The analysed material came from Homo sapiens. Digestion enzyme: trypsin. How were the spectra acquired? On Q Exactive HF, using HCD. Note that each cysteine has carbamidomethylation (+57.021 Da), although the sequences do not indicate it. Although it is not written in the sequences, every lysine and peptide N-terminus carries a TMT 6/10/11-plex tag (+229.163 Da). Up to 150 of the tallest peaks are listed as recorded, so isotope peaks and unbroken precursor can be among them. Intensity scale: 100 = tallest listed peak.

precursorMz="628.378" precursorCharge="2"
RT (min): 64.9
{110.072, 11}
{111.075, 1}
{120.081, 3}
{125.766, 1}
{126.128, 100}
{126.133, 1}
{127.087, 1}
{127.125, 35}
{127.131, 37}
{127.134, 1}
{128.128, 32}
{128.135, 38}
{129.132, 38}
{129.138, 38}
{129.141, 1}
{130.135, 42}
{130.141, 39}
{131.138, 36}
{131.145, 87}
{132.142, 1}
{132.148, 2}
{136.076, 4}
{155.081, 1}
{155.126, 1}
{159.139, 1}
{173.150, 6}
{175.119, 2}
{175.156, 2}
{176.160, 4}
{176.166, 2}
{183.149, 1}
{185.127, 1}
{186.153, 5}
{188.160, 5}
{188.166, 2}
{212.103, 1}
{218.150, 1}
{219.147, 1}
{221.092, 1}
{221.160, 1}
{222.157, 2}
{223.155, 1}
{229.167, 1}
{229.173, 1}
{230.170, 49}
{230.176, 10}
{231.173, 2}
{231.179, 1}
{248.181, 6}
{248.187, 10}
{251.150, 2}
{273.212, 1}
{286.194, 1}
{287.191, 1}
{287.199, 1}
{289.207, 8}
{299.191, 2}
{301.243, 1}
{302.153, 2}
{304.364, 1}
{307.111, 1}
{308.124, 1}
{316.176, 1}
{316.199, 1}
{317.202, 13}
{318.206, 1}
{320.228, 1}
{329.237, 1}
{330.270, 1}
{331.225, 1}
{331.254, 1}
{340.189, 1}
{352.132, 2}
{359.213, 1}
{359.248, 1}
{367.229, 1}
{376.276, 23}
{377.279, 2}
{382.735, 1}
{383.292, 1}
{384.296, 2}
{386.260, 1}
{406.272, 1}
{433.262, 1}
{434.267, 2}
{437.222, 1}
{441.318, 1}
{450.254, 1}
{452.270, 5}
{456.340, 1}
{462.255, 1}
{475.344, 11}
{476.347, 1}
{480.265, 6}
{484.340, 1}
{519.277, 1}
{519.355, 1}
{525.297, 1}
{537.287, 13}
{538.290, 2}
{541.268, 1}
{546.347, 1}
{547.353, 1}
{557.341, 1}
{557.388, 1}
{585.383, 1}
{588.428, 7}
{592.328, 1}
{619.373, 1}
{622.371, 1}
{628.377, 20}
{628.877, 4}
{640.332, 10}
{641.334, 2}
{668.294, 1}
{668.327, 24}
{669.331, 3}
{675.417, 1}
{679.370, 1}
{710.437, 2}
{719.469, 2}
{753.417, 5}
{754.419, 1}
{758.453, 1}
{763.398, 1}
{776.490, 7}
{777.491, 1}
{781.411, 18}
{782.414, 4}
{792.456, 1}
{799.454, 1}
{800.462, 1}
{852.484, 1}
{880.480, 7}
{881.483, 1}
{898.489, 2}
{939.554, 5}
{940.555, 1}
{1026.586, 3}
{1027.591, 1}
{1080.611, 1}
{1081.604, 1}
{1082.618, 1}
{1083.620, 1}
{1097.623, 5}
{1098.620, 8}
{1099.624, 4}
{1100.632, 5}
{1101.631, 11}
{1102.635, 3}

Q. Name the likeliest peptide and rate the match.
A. SYGMLVK
Assignment confidence: confident, 99%
Close rivals: none

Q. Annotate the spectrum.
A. 126.128 = reporter, 126.133 = reporter, 127.125 = reporter, 127.131 = reporter, 127.134 = reporter, 128.128 = reporter, 128.135 = reporter, 129.132 = reporter, 129.138 = reporter, 129.141 = reporter, 130.135 = reporter, 130.141 = reporter, 131.138 = reporter, 131.145 = reporter, 132.142 = reporter isotope, 132.148 = reporter isotope, 136.076 = immonium Y, 221.092 = internal YG, 230.170 = tag ion, 231.173 = tag ion isotope, 289.207 = a1, 302.153 = internal GML, 317.202 = b1, 318.206 = b1 isotope, 352.132 = internal YGM, 359.248 = y1-NH3, 376.276 = y1, 377.279 = y1 isotope, 452.270 = a2, 462.255 = b2-H2O, 475.344 = y2, 476.347 = y2 isotope, 480.265 = b2, 519.277 = b3-H2O, 537.287 = b3, 538.290 = b3 isotope, 588.428 = y3, 619.373 = parent-H2O++, 628.377 = parent++, 628.877 = parent++ isotope, 640.332 = a4, 641.334 = a4 isotope, 668.327 = b4, 669.331 = b4 isotope, 719.469 = y4, 753.417 = a5, 754.419 = a5 isotope, 763.398 = b5-H2O, 776.490 = y5, 777.491 = y5 isotope, 781.411 = b5, 782.414 = b5 isotope, 852.484 = a6, 880.480 = b6, 881.483 = b6 isotope, 939.554 = y6, 940.555 = y6 isotope

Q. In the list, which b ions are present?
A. b1, b2, b3, b4, b5 and b6.

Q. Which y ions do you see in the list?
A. y1, y2, y3, y4, y5 and y6.

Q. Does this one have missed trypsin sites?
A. No missed sites.

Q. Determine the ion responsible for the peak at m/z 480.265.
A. At m/z 480.265: b2, corresponding to the first 2 residues (SY), charge 1+.